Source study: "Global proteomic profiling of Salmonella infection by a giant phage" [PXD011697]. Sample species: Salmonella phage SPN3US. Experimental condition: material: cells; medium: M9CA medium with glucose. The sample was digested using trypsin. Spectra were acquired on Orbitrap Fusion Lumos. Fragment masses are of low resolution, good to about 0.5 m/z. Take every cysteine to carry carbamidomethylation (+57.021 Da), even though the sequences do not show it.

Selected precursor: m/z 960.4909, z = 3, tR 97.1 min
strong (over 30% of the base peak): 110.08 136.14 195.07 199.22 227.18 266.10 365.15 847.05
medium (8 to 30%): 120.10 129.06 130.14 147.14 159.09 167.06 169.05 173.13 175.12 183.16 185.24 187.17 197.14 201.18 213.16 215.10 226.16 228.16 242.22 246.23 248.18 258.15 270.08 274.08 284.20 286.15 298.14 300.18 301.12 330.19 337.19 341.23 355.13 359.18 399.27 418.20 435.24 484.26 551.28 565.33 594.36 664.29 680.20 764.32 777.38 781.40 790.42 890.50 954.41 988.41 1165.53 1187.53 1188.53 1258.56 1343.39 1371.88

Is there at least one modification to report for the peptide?
The answer is no.

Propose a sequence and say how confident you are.
HGAVSVMQYRDDGYLPEALLNYLVR
Certainty: very high
Also possible: none in contention

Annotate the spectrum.
imm H = 110.08, imm Y = 136.14, a2 = 167.06, y1 = 175.12, b4 2+ = 183.16, b2 = 195.07, b3-H2O = 248.18, b3 = 266.10, y2 = 274.08, a4 = 337.19, b4 = 365.15, b6 = 551.28, y10 2+ = 594.36, y5 or b7-H2O = 664.29, b12 2+ = 680.20, b14-H2O 2+ = 781.40, b14 2+ = 790.42, b15 2+ = 847.05, y7 = 890.50, b21 2+ or y19 2+ = 1165.53, y10 = 1187.53, y23 2+ = 1343.39, y24 2+ = 1371.88

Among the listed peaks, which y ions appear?
y1, y2, y7, y10, y23 and y24.